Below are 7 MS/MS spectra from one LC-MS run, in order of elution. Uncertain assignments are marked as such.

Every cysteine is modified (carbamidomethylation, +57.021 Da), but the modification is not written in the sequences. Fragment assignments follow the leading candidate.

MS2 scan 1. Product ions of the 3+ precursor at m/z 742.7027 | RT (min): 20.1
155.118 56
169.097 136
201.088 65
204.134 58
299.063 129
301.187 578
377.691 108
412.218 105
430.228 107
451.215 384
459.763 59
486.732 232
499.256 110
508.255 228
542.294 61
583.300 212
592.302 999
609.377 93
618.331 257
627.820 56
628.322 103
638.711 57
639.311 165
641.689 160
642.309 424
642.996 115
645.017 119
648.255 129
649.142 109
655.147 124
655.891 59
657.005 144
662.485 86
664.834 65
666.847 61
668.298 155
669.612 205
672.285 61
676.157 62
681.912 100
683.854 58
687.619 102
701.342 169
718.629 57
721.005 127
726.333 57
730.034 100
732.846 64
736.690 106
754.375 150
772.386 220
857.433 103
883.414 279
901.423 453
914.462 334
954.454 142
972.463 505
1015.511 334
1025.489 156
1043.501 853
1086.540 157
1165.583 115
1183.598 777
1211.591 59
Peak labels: y2+ +GK at 204.134; y3+ +P at 301.187; y4+ +E at 430.228; y6+ +PD at 642.309; y8+ +SK at 857.433; y9+ +G at 914.462; y10+ +T at 1015.511; y10++ at 508.255; y11+ +A at 1086.540; y12+ +P at 1183.598; y12++ at 592.302; y13++ +A at 627.820; b1+ +(+26.02)-K at 155.118; b5+ at 499.256; b7+ +TT at 701.342; b8+ +A at 772.386; b9+ +E at 901.423; b9++ at 451.215; b10+ +A at 972.463; b10++ at 486.732; b11+ +A at 1043.501; b13+ +PA at 1211.591; y4-H2O+ at 412.218; y12-H2O+ at 1165.583; y12-H2O++ at 583.300; b8-H2O+ at 754.375; b8-H2O++ at 377.691; b9-H2O+ at 883.414; b10-H2O+ at 954.454; b11-H2O+ at 1025.489; precursor-H2O+++ at 736.690; internal AP at 169.097; internal AE at 201.088; internal PATGSK at 542.294
Candidate peptides:
1. (+26.02)-KGEGTTTAEAAPATGSKPDEPGK (confidence 0.85)
2. other (confidence 0.15)
From protein: Neuromodulin (GAP43, P17677)
Species: Homo sapiens
Residues whose order the peaks leave open: G2-T5, S16-K17, P18-D19, G22-K23

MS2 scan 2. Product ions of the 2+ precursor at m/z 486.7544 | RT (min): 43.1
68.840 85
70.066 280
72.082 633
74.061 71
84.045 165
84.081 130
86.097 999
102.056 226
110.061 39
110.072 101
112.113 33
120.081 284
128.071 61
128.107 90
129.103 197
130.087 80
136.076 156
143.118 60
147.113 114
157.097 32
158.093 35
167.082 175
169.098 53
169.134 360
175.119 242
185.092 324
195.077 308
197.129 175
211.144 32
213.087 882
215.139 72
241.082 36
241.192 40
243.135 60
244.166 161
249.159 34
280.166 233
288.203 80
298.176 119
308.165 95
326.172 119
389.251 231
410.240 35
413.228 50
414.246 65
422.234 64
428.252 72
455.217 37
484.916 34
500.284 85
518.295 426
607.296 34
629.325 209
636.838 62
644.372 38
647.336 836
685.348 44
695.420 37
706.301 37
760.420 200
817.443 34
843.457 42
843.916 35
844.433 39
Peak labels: y1+ +R at 175.119; y2+ +L at 288.203; y3+ +T at 389.251; y4+ +E at 518.295; y5+ +E at 647.336; y6+ +L at 760.420; y7+ +G at 817.443; b2+ +(+26.02)-EG at 213.087; b3+ +L at 326.172; b4+ +E at 455.217; y1-NH3+ at 158.093; y4-H2O+ at 500.284; y5-H2O+ at 629.325; b2-H2O+ at 195.077; b3-H2O+ at 308.165; a1+ at 128.071; a2+ at 185.092; a3+ at 298.176; internal TL-H2O at 197.129; internal TL at 215.139; internal LE at 243.135; imm T at 74.061; imm E-H2O at 84.045; imm L/I at 86.097; imm E at 102.056
Candidate peptides:
1. (+26.02)-EGLEETLR (confidence 0.65)
2. other (confidence 0.35)

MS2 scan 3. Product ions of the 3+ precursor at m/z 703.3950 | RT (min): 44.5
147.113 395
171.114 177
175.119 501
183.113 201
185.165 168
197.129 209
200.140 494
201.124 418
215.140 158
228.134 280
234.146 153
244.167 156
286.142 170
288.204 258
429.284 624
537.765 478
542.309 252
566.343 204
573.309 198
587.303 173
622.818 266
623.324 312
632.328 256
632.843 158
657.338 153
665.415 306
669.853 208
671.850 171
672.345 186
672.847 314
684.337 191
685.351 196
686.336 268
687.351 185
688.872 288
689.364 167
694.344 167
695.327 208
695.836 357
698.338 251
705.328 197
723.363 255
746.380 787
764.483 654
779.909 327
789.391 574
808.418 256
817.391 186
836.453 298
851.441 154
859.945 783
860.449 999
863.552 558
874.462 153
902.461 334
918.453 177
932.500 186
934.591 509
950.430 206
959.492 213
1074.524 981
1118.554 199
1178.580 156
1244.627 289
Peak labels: y1+ +K at 147.113; y4+ +PGK at 429.284; y5+ +H at 566.343; y6+ +V at 665.415; y7+ +V at 764.483; y8+ +V at 863.552; y9+ +A at 934.591; b7+ at 789.391; b8+ +L at 902.461; b9+ +G at 959.492; b10+ +D at 1074.524; b10++ at 537.765; b11++ +V at 587.303; b12+ +A at 1244.627; b12++ at 622.818; b13++ +V at 672.345; internal LGD at 286.142; b12++ isotope at 623.324; b13++ isotope at 672.847
Candidate peptides:
1. GVDRTPYLGDVAVVVHPGKK as its M+1 isotope (confidence 0.99)
From protein: Dihydropyrimidinase-related protein 5 (DPYSL5, Q9BPU6)
Species: Homo sapiens
Residues whose order the peaks leave open: G1-Y7, P17-K19

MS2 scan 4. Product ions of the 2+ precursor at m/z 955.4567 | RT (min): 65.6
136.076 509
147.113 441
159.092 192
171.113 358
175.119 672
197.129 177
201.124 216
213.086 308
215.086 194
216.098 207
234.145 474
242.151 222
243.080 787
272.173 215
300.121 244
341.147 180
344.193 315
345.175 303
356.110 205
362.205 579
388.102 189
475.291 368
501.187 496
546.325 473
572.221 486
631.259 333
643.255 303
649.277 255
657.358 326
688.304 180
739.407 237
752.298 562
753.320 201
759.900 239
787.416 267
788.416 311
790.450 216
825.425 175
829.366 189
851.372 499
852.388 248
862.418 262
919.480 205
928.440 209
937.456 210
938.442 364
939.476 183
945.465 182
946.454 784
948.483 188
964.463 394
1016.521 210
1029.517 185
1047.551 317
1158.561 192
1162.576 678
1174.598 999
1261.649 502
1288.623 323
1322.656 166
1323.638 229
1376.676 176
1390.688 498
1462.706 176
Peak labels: y1+ +K at 147.113; y2+ +S at 234.145; y3+ +Q at 362.205; y4+ +I at 475.291; y5+ +A at 546.325; y7+ +ML at 790.450; y9+ +EQ at 1047.551; y10+ +D at 1162.576; y11+ +V at 1261.649; y12+ +E at 1390.688; y13++ +K at 759.900; y14++ +M at 825.425; b5+ at 649.277; y3-H2O+ at 344.193; y3-NH3+ at 345.175; b2-H2O+ at 243.080; b5-H2O+ at 631.259; precursor-H2O++ at 946.454
Candidate peptides:
1. (+26.02)-M(+15.99)SMKEVDEQMLAIQSK (confidence 0.85)
2. other (confidence 0.15)
Residues whose order the peaks leave open: M1-S2, E8-Q9, M10-L11

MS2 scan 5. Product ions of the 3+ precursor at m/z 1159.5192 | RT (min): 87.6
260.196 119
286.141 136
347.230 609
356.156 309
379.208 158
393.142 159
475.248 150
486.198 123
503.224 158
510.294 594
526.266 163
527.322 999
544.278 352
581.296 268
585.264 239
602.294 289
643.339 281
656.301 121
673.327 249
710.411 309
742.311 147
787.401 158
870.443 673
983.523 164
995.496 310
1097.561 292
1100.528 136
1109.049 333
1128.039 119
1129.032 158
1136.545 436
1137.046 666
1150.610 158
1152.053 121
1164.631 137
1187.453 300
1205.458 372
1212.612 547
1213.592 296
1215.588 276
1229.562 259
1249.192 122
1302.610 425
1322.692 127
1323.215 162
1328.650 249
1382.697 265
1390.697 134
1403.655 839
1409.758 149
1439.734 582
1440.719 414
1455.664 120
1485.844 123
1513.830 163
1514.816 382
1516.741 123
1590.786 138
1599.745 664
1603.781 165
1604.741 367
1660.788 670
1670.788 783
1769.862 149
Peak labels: y2+ +LK at 260.196; y3+ +S at 347.230; y4+ +Y at 510.294; y6+ +SI at 710.411; y7+ +C at 870.443; y8+ +I at 983.523; y9+ +N at 1097.561; y10+ +D at 1212.612; y12+ +GL at 1382.697; y13+ +G at 1439.734; y14+ +C at 1599.745; y15+ +A at 1670.788; y16+ +V at 1769.862; y21++ at 1136.545; b3+ +SSW(+31.99) at 393.142; b10+ at 1205.458; y21-NH3++ at 1128.039; b10-H2O+ at 1187.453; internal GLD at 286.141; internal PSGN at 356.156; internal PSGNF at 503.224; internal PSGNFV at 602.294; y21++ isotope at 1137.046
Candidate peptides:
1. SSW(+31.99)VM(+15.99)TCAYAPSGNFVACGGLDNICSIYSLK (confidence 0.85)
2. other (confidence 0.15)
Residues whose order the peaks leave open: S1-W3, V4-A10, P11-F15, G20-L21, S26-I27, L30-K31

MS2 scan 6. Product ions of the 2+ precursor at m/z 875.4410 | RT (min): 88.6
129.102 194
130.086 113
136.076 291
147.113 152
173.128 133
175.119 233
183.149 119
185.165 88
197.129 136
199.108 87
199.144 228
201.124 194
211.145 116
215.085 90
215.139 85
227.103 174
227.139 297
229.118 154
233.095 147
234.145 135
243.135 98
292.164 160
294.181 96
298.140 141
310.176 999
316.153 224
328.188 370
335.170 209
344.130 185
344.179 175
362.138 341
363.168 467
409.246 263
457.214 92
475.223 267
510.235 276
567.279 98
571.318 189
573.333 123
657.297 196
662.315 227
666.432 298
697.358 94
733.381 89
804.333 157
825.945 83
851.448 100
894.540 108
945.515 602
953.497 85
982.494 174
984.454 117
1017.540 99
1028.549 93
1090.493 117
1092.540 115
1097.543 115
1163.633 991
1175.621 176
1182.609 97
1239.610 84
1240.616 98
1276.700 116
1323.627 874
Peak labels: y1+ +K at 147.113; y2+ +Y at 310.176; y5+ +GEA at 567.279; b2+ +VE at 229.118; b12+ at 1239.610; y1-H2O+ at 129.102; y1-NH3+ at 130.086; y2-H2O+ at 292.164; a2+ at 201.124; imm Y at 136.076; b12+ isotope at 1240.616
Candidate peptides:
1. VEPRRSDPGTSGEAYK as its M+1 isotope (confidence 0.70)
2. other (confidence 0.30)

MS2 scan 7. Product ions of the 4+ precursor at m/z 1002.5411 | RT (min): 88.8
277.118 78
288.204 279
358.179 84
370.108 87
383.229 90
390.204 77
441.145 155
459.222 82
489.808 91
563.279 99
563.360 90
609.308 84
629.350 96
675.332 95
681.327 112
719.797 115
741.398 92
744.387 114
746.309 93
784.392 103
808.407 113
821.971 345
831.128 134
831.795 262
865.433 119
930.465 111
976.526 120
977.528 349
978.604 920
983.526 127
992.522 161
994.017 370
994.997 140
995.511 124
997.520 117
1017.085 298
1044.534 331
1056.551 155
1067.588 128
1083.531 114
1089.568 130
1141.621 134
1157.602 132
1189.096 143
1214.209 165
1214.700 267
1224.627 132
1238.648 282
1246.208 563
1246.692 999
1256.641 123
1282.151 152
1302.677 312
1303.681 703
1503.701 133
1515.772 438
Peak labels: y9+ at 978.604; y9++ at 489.808; y18++ at 1017.085; y19++ +T at 1067.588; y22++ +PLM(+15.99) at 1246.208; y22+++ at 831.128; b14+ at 1515.772; b23++ at 1256.641; internal PLM(+15.99) at 358.179
Candidate peptides:
1. GTKQPLLEDGFDTIPLM(+15.99)TPLDVNQLQFPPPDKVVVK as its M+1 isotope (confidence 0.60)
2. other (confidence 0.40)

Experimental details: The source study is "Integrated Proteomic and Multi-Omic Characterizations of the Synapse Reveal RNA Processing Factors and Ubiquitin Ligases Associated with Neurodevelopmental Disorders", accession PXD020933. The study's record names Homo sapiens and Mus musculus. PSD fractionation (sucrose/Triton/deoxycholate) or antibody immunoprecipitation from cortex lysate; SDS-PAGE, gel slices trypsin-digested, peptides extracted, stage-tip desalting; nanoLC (EASY-nLC1200) on Q Exactive Plus Orbitrap. Experimental condition: strain: hiPSC-derived induced neurons; material: induced neurons; time: 3 weeks; extract: postsynaptic density fraction. The peptides come from proteins digested with trypsin. Note that fragmentation was by HCD.